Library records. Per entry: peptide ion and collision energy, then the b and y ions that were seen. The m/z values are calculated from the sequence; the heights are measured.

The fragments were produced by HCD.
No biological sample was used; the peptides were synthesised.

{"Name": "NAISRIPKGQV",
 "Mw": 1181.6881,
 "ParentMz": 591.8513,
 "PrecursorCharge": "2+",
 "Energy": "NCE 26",
 "mz_values": [118.086, 186.087, 246.145, 299.171, 303.166, 386.203, 431.261, 440.772, 442.769, 469.283, 499.311, 528.314, 533.312, 534.830, 542.305, 641.398, 655.389, 752.441, 797.499, 880.536, 884.531, 937.558, 997.615],
 "intensity_values": [3, 86, 12, 46, 20, 3, 7, 8, 5, 9, 36, 74, 63, 26, 100, 12, 99, 5, 7, 72, 78, 23, 43],
 "ion": ["y1", "b2", "y2", "b3", "y3", "b4", "y4", "b8^2+", "y8^2+", "b9^2+", "y9^2+", "y5", "b10^2+", "y10^2+", "b5", "y6", "b6", "b7", "y7", "b8", "y8", "b9", "y9"]}

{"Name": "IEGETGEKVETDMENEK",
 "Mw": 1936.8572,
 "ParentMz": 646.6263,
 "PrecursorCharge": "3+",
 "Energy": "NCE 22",
 "mz_values": [147.113, 243.134, 300.155, 383.158, 390.198, 429.198, 433.682, 472.240, 519.241, 530.246, 536.761, 587.285, 611.785, 644.799, 650.281, 676.306, 704.817, 716.310, 755.341, 765.308, 819.862, 844.405, 848.373, 866.356, 896.383, 912.894, 943.473, 995.399, 1094.467],
 "intensity_values": [2, 30, 3, 1, 1, 4, 1, 1, 2, 1, 3, 1, 1, 2, 2, 1, 6, 1, 13, 2, 3, 1, 100, 4, 1, 28, 1, 2, 1],
 "ion": ["y1", "b2", "b3", "y6^2+", "y3", "b4", "y7^2+", "b9^2+", "y4", "b5", "b10^2+", "b11^2+", "y10^2+", "b12^2+", "y5", "y11^2+", "y12^2+", "b7", "y13^2+", "y6", "y14^2+", "b8", "y15^2+", "y7", "b16^2+", "y16^2+", "b9", "y8", "y9"]}

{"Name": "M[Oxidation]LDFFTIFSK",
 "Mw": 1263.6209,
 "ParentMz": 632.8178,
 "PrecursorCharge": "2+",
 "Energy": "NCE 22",
 "mz_values": [147.113, 234.145, 261.127, 371.710, 376.154, 381.213, 445.245, 494.297, 502.758, 523.222, 595.345, 670.291, 742.413, 771.338, 884.422, 889.482, 1004.509, 1031.491, 1117.593],
 "intensity_values": [6, 19, 66, 1, 35, 37, 1, 12, 1, 15, 28, 8, 38, 5, 6, 43, 100, 4, 9],
 "ion": ["y1", "y2", "b2", "y6^2+", "b3", "y3", "y7^2+", "y4", "y8^2+", "b4", "y5", "b5", "y6", "b6", "b7", "y7", "y8", "b8", "y9"]}

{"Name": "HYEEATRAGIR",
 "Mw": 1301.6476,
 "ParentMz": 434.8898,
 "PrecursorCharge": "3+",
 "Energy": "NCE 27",
 "mz_values": [175.119, 288.203, 301.130, 337.209, 345.224, 366.153, 372.727, 416.262, 430.172, 437.249, 444.204, 501.770, 508.233, 559.215, 564.775, 583.302, 630.252, 731.299, 1015.459],
 "intensity_values": [4, 1, 11, 1, 2, 1, 9, 3, 1, 9, 2, 42, 2, 3, 3, 100, 1, 1, 1],
 "ion": ["y1", "y2", "b2", "y6^2+", "y3", "b6^2+", "y7^2+", "y4", "b3", "y8^2+", "b7^2+", "y9^2+", "b9^2+", "b4", "b10^2+", "y10^2+", "b5", "b6", "b9"]}

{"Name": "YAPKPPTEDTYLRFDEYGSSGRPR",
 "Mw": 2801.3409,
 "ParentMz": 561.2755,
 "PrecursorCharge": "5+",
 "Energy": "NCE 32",
 "mz_values": [175.119, 235.108, 272.172, 330.183, 358.694, 440.225, 476.232, 485.294, 504.746, 513.927, 562.260, 568.281, 601.964, 635.794, 640.306, 683.320, 713.845, 716.380, 717.003, 744.348, 749.354, 770.387, 781.705, 824.403, 902.442, 959.956, 1008.486, 1024.477, 1075.001, 1123.513, 1123.527],
 "intensity_values": [3, 34, 3, 1, 3, 10, 2, 1, 12, 6, 27, 13, 24, 3, 25, 14, 1, 3, 14, 4, 60, 2, 100, 3, 3, 1, 3, 2, 3, 6, 6],
 "ion": ["y1", "b2", "y2", "y6^2+", "y7^2+", "y8^2+", "y12^3+", "y4", "y9^2+", "y13^3+", "y10^2+", "y14^3+", "y15^3+", "y11^2+", "y16^3+", "y17^3+", "y12^2+", "y7", "y18^3+", "b19^3+", "y19^3+", "y13^2+", "y20^3+", "y21^3+", "y15^2+", "y16^2+", "y9", "y17^2+", "y18^2+", "y10", "y19^2+"]}

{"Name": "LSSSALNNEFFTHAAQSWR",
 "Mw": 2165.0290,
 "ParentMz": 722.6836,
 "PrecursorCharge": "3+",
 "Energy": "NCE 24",
 "mz_values": [175.119, 201.123, 288.155, 375.187, 428.215, 446.225, 448.230, 478.738, 552.273, 559.309, 576.289, 625.807, 647.326, 690.328, 718.363, 747.350, 804.371, 855.422, 860.913, 896.432, 939.948, 956.470, 983.464, 1026.980, 1063.505, 1103.538, 1250.607],
 "intensity_values": [6, 34, 4, 4, 18, 11, 4, 2, 6, 4, 5, 9, 11, 9, 12, 33, 84, 7, 100, 55, 40, 10, 100, 56, 2, 8, 6],
 "ion": ["y1", "b2", "b3", "b4", "y7^2+", "b5", "y3", "y8^2+", "y9^2+", "b6", "y4", "y10^2+", "y5", "y11^2+", "y6", "y12^2+", "y13^2+", "y7", "y14^2+", "y15^2+", "y16^2+", "y8", "y17^2+", "y18^2+", "b10", "y9", "y10"]}

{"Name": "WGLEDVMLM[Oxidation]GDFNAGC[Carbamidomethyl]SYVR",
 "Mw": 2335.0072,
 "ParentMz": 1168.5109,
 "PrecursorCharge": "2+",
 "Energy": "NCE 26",
 "mz_values": [175.119, 244.108, 274.187, 357.192, 437.251, 486.235, 524.283, 601.262, 684.313, 700.330, 741.335, 812.372, 831.371, 926.415, 944.455, 1073.483, 1091.490, 1188.510, 1245.532, 1263.538, 1392.567, 1505.651, 1636.692],
 "intensity_values": [33, 8, 8, 8, 8, 18, 11, 29, 5, 28, 36, 33, 19, 37, 11, 45, 22, 10, 100, 10, 40, 19, 21],
 "ion": ["y1", "b2", "y2", "b3", "y3", "b4", "y4", "b5", "y5", "b6", "y6", "y7", "b7", "y8", "b8", "y9", "b9", "y10", "y11", "b11", "y12", "y13", "y14"]}

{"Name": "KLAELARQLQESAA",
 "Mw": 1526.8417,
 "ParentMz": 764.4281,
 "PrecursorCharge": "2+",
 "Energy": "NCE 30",
 "mz_values": [161.092, 242.186, 248.124, 313.223, 377.167, 391.748, 442.266, 455.777, 505.225, 512.319, 555.350, 576.348, 626.387, 640.870, 684.386, 719.904, 782.488, 902.469, 910.547, 973.506, 1023.631, 1086.590, 1151.690, 1215.633, 1280.732, 1286.670, 1367.764, 1399.754],
 "intensity_values": [22, 27, 10, 16, 10, 3, 13, 9, 10, 19, 12, 67, 8, 100, 100, 67, 17, 19, 22, 41, 39, 32, 27, 27, 14, 79, 3, 25],
 "ion": ["y2", "b2", "y3", "b3", "y4", "b7^2+", "b4", "b8^2+", "y5", "b9^2+", "b5", "b10^2+", "b6", "b11^2+", "b12^2+", "b13^2+", "b7", "y8", "b8", "y9", "b9", "y10", "b10", "y11", "b11", "y12", "b12", "y13"]}